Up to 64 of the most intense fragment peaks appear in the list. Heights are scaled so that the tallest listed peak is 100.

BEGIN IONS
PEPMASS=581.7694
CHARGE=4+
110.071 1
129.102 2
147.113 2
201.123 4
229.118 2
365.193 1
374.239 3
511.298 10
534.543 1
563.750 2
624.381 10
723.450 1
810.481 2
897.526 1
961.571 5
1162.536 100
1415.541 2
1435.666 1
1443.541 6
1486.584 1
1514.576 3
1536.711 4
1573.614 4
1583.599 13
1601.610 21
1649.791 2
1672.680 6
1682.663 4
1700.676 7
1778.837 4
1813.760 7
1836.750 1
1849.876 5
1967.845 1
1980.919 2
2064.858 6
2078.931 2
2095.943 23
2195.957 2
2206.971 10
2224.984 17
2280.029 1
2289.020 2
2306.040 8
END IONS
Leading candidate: VEDMAELTC(+57.02)LNEASVLHNLK with a calcium ion in place of two protons (+37.947 Da); the site is not settled - good, 90%
Peak assignments: 147.11 is y1 +K, 374.24 is y3 +NL, 511.30 is y4 +H, 624.38 is y5 +L, 723.45 is y6 +V, 810.48 is y7 +S, 1435.67 is y12, 1536.71 is y13 +T, 1649.79 is y14 +L, 1778.84 is y15 +E, 1849.88 is y16 +A, 1980.92 is y17 +M, 2095.94 is y18 +D, 2224.98 is y19 +E, 229.12 is b2 +VE, 1443.54 is b12, 1514.58 is b13 +A, 1601.61 is b14 +S, 1700.68 is b15 +V, 1813.76 is b16 +L, 2064.86 is b18 +HN, 129.10 is y1-H2O, 2078.93 is y18-NH3, 2206.97 is y19-H2O, 1583.60 is b14-H2O, 1682.66 is b15-H2O, 201.12 is a2, 1415.54 is a12, 1486.58 is a13, 1573.61 is a14, 1672.68 is a15, 1162.54 is parent 2+, 365.19 is int(LHN), 110.07 is imm(H)

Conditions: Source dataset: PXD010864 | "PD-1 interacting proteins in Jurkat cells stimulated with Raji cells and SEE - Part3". In terms of species, the sample is from Homo sapiens. Cleavage enzyme: trypsin. The data come from Orbitrap Fusion Lumos. These are deconvoluted peaks, so an ion of higher charge, the precursor included, can appear at its 1+ m/z.